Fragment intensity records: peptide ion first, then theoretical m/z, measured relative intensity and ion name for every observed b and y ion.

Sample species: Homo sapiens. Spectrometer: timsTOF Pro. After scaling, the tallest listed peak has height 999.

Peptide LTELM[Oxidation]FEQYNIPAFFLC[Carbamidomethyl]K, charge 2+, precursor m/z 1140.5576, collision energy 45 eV
714.3643	500	y5
751.3695	104	b6
785.4015	416	y6
882.4542	999	y7
995.5383	479	y8
1008.4706	624	b8
1109.5812	801	y9
1272.6445	656	y10

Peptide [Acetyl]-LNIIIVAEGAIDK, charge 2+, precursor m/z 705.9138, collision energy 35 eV
270.1448	999	b2
375.2238	677	y3
383.2289	429	b3
446.2609	256	y4
496.3130	751	b4
503.2824	537	y5
609.3970	330	b5
632.3250	91	y6
703.3621	438	y7
708.4655	355	b6
802.4305	719	y8
915.5146	537	y9
1028.5986	289	y10
1141.6827	272	y11

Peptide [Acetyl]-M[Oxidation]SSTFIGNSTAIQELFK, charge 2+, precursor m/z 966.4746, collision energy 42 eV
277.0853	469	b2
294.1812	168	y2
364.1173	355	b3
407.2653	168	y3
465.1650	483	b4
536.3079	161	y4
612.2334	711	b5
664.3665	999	y5
725.3174	838	b6
777.4505	268	y6
782.3389	429	b7
848.4876	442	y7
896.3818	282	b8
949.5353	476	y8
983.4139	389	b9
1036.5674	597	y9
1150.6102	510	y10
1207.6317	543	y11
1268.5828	67	b12
1320.7158	295	y12
1467.7842	516	y13
1568.8319	288	y14

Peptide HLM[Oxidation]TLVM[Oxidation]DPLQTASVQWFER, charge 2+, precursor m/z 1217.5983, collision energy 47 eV
251.1503	999	b2
858.4212	539	b7
973.4482	448	b8
1123.5531	517	y9
1461.7485	539	y12